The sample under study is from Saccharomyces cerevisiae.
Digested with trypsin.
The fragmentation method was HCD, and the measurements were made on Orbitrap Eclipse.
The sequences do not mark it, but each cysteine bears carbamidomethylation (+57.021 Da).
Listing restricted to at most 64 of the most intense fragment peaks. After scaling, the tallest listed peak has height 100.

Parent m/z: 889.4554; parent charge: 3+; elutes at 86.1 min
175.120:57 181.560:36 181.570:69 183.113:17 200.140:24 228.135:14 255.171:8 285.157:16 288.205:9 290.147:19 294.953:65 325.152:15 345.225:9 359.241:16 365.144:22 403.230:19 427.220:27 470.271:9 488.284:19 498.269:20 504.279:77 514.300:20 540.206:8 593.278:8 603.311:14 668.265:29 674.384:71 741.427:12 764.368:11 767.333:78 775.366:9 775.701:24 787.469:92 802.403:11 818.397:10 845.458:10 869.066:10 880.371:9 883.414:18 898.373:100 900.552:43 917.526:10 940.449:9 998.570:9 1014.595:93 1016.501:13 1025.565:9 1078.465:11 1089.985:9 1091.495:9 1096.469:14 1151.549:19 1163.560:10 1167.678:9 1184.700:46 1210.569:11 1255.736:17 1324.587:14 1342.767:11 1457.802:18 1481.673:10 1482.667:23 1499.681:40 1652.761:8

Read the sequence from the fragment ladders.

Precursor: m/z 889.4554; charge: 3+; neutral mass: 2665.344 Da.

Here is the y series, read from the C-terminus and starting from water plus a proton (19.018):
y1 175.120: +156.102 = R
y2 290.147: +115.027 = D
y3 403.230: +113.083 = L/I
y4 504.279: +101.049 = T
y(n) 674.384: +170.105 = a gap that fits A + V, or G + L/I (order open)
y(n) 787.469: +113.085 = L/I
y(n) 900.552: +113.083 = L/I
y(n) 1014.595: +114.043 = N
y(n) 1184.700: +170.105 = a gap that fits A + V, or G + L/I (order open)
y(n) 1255.736: +71.036 = A
y(n) 1342.767: +87.031 = S
y(n) 1457.802: +115.035 = D
Interval from the last y ion to the full peptide (MH+): 1208.55 = an open gap

b series from the N-terminal end, starting value H+ (1.007):
b(n) 540.206: +539.199 = an open gap
b(n) 668.265: +128.059 = Q
b(n) 767.333: +99.068 = V
b(n) 898.373: +131.040 = M
b(n) 1096.469: +198.096 = a gap that fits P + T (order open)
b(n) 1324.587: +228.118 = a gap that fits D + L/I, or E + V (order open)
b(n) 1482.667: +158.080 = a gap that fits A + S, or G + T (order open)
b(n) 1652.761: +170.094 = a gap that fits A + V, or G + L/I (order open)

Joining the ladders at b 1096.469 and y 1457.802: 113.09 = L/I

These steps get as far as [gap 539.199]QVM[gap 198.096]LDSA[gap 170.094]NLL[gap 170.105]TLDR, leaving the gaps open. L is written for L/I.

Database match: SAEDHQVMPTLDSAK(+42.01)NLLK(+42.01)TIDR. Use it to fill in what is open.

The gap of 539.199 is SAEDH, calculated 539.198.
The gap of 198.096 is PT, calculated 198.100.
The gap of 170.094 is K(+42.01), calculated 170.106.
The gap of 170.105 is K(+42.01), calculated 170.106.
Its calculated mass is 2665.338 Da, and the precursor gives 2665.344.

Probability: 0.90
Peak labels: 175.120 -> y(1) +R | 290.147 -> y(2) +D | 403.230 -> y(3) +I | 504.279 -> y(4) +T | 674.384 -> y(5) +K(+42.01) | 787.469 -> y(6) +L | 900.552 -> y(7) +L | 1014.595 -> y(8) +N | 1184.700 -> y(9) +K(+42.01) | 1255.736 -> y(10) +A | 1342.767 -> y(11) +S | 1457.802 -> y(12) +D | 540.206 -> b(5) | 668.265 -> b(6) +Q | 767.333 -> b(7) +V | 898.373 -> b(8) +M | 1096.469 -> b(10) +PT | 1324.587 -> b(12) +LD | 1482.667 -> b(14) +SA | 1652.761 -> b(15) +K(+42.01) | 940.449 -> b(17)++ +NL | 1167.678 -> y(9)-NH3 | 880.371 -> b(8)-H2O | 1078.465 -> b(10)-H2O | 200.140 -> int QV-CO | 228.135 -> int QV | 285.157 -> int K(+42.01)N | 427.220 -> int PTLD